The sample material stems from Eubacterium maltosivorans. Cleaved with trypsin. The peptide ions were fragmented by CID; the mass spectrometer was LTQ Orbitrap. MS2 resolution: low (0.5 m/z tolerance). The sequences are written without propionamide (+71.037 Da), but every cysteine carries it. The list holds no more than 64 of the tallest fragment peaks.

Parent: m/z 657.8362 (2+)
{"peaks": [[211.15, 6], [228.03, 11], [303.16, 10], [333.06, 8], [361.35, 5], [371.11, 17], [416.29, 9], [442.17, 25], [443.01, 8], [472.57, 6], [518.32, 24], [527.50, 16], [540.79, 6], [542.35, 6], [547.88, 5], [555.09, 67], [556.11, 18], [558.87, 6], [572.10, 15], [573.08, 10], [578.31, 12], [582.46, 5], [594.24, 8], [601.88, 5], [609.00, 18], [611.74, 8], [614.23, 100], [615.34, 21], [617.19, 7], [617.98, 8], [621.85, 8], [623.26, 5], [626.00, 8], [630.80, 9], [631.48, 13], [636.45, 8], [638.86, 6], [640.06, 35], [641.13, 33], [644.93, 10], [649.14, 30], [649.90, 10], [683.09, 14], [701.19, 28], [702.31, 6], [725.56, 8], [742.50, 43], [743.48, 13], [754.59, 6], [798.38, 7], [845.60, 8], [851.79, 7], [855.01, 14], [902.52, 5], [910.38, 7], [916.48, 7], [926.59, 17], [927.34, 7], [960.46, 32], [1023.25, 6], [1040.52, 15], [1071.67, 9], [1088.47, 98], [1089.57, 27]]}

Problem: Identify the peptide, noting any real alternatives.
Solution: EMQALQPELQK
Conf.: 0.99
Other candidates: none

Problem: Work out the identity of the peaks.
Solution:
b3-H2O or y3-NH3 371.11
b4-H2O 442.17
b5-H2O 555.09
b5-H2O+i 556.11
y5 614.23
y5+i 615.34
parent-H2O(2+) 649.14
b6 701.19
b6+i 702.31
y6 742.50
y6+i 743.48
b7 798.38
b8-NH3 910.38
y8 926.59
b9 1040.52